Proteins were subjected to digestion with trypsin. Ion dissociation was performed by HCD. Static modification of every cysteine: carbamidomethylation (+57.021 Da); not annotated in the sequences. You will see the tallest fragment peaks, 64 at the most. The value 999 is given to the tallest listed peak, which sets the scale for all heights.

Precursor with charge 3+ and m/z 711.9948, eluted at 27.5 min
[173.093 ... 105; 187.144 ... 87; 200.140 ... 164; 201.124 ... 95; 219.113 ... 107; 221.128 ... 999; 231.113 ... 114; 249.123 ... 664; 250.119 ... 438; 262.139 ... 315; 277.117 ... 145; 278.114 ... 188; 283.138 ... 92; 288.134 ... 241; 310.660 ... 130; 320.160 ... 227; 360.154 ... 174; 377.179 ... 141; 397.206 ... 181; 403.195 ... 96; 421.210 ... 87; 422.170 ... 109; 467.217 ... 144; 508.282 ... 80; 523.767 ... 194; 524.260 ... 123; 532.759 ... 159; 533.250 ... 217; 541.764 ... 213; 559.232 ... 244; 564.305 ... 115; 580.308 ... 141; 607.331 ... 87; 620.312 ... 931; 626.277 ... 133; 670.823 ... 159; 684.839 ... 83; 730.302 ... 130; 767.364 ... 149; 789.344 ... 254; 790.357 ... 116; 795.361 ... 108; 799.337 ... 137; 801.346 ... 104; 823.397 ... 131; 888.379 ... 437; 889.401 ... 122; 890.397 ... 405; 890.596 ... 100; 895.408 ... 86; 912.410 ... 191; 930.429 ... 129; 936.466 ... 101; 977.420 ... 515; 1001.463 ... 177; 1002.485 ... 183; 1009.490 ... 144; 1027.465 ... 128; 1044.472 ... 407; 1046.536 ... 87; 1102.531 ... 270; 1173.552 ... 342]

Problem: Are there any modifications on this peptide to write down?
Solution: None.

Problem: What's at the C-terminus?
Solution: Lysine, K.

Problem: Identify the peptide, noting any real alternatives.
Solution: NYVDHTSINISTYNDSYK
Estimated probability: 0.99

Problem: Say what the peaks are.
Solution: a2 = 250.12 | b2 = 278.11 | b3-17 = 360.15 | b3 = 377.18 | y3 = 397.21 | y5 = 626.28 | b6 = 730.30 | y6 = 789.34 | b7-18 = 799.34 | y7 = 890.40 | b8-18 = 912.41 | b8 = 930.43 | y8 = 977.42 | y17-18^2 = 1001.46 | b9-17 = 1027.47 | b9 = 1044.47

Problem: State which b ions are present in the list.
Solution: b2, b3, b6, b8 and b9.

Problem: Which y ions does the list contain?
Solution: y3, y5, y6, y7 and y8.

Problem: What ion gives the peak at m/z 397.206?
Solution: That peak, m/z 397.206, is y3: the last 3 residues (SYK), charge 1+.

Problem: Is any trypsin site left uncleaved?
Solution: No site was missed.